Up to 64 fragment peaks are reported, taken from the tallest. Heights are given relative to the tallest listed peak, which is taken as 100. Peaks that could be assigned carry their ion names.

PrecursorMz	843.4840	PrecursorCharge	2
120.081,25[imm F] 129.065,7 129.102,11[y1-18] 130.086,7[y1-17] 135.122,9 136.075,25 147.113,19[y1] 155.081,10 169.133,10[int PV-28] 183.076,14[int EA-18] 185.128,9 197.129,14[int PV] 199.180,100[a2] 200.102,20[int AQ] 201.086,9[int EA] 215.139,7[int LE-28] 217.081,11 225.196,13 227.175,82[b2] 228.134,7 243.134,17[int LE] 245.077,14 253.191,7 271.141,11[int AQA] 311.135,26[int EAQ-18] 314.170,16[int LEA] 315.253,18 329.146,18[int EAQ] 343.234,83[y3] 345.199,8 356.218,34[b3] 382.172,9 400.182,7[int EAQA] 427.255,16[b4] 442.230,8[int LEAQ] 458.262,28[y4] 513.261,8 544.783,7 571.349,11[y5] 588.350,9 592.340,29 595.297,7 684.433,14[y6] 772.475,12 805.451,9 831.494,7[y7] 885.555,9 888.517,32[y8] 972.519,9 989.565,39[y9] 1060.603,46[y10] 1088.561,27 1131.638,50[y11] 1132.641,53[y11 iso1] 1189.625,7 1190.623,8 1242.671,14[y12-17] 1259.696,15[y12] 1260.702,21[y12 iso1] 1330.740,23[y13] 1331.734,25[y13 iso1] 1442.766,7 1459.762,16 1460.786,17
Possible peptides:
1. LLEAQAATGFLLDPVK	almost certain, 99%
Modifications: none
Chemical formula: C78H128N18O23
Calculated mass: 1684.9400 Da
Explained intensity: 74%
Protein: Plectin (PLEC, Q15149)
Residues: 3860-3875
Observed mass: 1684.953 Da

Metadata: Derived from Homo sapiens. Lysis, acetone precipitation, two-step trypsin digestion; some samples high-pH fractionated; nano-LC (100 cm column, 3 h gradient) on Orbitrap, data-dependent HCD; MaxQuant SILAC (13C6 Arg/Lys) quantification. The sample: strain: HCA2-hTert; material: primary fibroblasts; genotype: ATG7 knockout; treatment: heavy SILAC labeling (13C6 Arg, 13C6 Lys); time: 4 days of labeling; medium: SILAC MEM with 15% dialyzed FBS; setting: confluent quiescent culture. Fragmentation | HCD.